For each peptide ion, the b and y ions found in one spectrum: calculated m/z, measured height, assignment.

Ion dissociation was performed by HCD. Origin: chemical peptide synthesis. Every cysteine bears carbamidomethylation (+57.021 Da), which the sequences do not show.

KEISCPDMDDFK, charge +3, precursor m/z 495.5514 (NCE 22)
147.11 30 y1
229.63 10 b4(2+)
258.14 22 b2
294.18 194 y2
309.65 21 b5(2+)
328.14 31 y5(2+)
358.18 5 b6(2+)
371.23 163 b3
409.21 44 y3
415.69 70 b7(2+)
434.18 999 y7(2+)
458.26 201 b4
514.20 47 y8(2+)
524.24 216 y4
538.72 3 b9(2+)
557.71 8 y9(2+)
596.24 5 b10(2+)
618.29 655 b5
655.28 395 y5
770.30 177 y6
830.37 130 b7
867.36 595 y7
1114.42 3 y9
1191.47 5 b10

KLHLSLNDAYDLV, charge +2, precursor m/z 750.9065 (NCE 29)
118.09 34 y1
231.17 198 y2
242.19 32 b2
346.20 19 y3
379.25 69 b3
403.75 8 b7(2+)
461.26 158 b8(2+)
492.33 125 b4
496.78 294 b9(2+)
509.26 12 y4
578.31 114 b10(2+)
579.36 34 b5
635.82 999 b11(2+)
692.37 168 b12(2+)
806.49 34 b7
921.52 72 b8
992.55 164 b9
1155.62 87 b10
1259.63 9 y11
1270.64 222 b11
1383.73 9 b12

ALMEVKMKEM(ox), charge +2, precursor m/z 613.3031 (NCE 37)
166.05 381 y1
185.13 999 b2
295.10 157 y2
316.17 222 b3
341.67 58 y5(2+)
391.20 97 y6(2+)
423.19 679 y3
445.21 167 b4
455.72 61 y7(2+)
521.24 220 y8(2+)
544.28 30 b5
554.23 767 y4
577.78 87 y9(2+)
682.33 719 y5
781.39 512 y6
803.42 43 b7
910.44 316 y7
1041.48 273 y8

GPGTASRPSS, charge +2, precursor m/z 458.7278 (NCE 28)
106.05 239 y1
155.08 452 b2
212.10 235 b3
290.13 128 y3
313.15 163 b4
384.19 90 b5
406.21 73 b9(2+)
430.22 541 y9(2+)
446.24 58 y4
533.27 533 y5
604.30 832 y6
627.32 78 b7
705.35 392 y7
762.37 999 y8

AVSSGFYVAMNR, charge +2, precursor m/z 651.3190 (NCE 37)
171.11 481 b2
175.12 303 y1
258.14 50 b3
420.20 79 y3
491.24 405 y4
590.31 427 y5
753.37 699 y6
900.44 221 y7
957.46 493 y8
1044.49 336 y9
1131.53 999 y10

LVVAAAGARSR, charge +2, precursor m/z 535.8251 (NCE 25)
175.12 261 y1
213.16 759 b2
262.15 166 y2
312.23 402 b3
380.21 214 y8(2+)
383.27 253 b4
418.25 86 y3
429.75 999 y9(2+)
454.30 212 b5
479.28 180 y10(2+)
489.29 55 y4
525.34 225 b6
546.31 454 y5
617.35 350 y6
688.38 409 y7
759.42 371 y8
809.50 96 b9
858.49 227 y9
896.53 229 b10

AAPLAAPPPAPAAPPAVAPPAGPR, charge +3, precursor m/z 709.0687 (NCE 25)
240.13 42 b3
297.67 27 y6(2+)
333.19 5 y7(2+)
353.22 53 b4
424.26 93 b5
466.77 36 y10(2+)
495.29 184 b6
497.28 7 y5
515.30 999 y11(2+)
550.81 11 y12(2+)
592.35 24 b7
594.34 122 y6
634.86 25 y14(2+)
665.37 67 y7
689.40 6 b8
718.90 8 y16(2+)
764.44 30 y8
767.43 82 y17(2+)
815.96 354 y18(2+)
835.48 23 y9
851.48 50 y19(2+)
857.49 56 b10
932.53 135 y10
954.54 46 b11
1025.58 21 b12
1029.58 138 y11
1096.61 161 b13
1100.62 5 y12
1268.71 12 y14
1436.80 5 y16
1531.86 4 b18

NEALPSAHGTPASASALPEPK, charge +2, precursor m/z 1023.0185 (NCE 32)
147.11 55 y1
244.09 566 b2
244.17 999 y2
315.13 816 b3
373.21 17 y3
428.21 150 b4
470.26 694 y4
525.27 9 b5
583.34 95 y5
612.30 8 b6
617.30 10 b13(2+)
652.82 10 b14(2+)
654.38 34 y6
681.85 119 y14(2+)
683.34 34 b7
696.33 23 b15(2+)
717.37 33 y15(2+)
731.85 21 b16(2+)
741.41 57 y7
760.89 18 y16(2+)
788.39 24 b17(2+)
809.42 788 y17(2+)
812.45 26 y8
820.39 117 b8
865.96 121 y18(2+)
877.42 85 b9
899.48 44 y9
901.48 69 y19(2+)
966.00 26 y20(2+)
970.52 16 y10
978.46 169 b10
1067.57 353 y11
1075.52 9 b11
1146.55 31 b12
1168.62 73 y12
1225.64 284 y13
1233.59 14 b13
1304.62 32 b14
1362.70 194 y14
1391.66 24 b15
1433.74 45 y15
1462.69 99 b16
1520.77 49 y16
1575.78 210 b17
1617.82 416 y17
1730.91 16 y18
1801.87 83 b19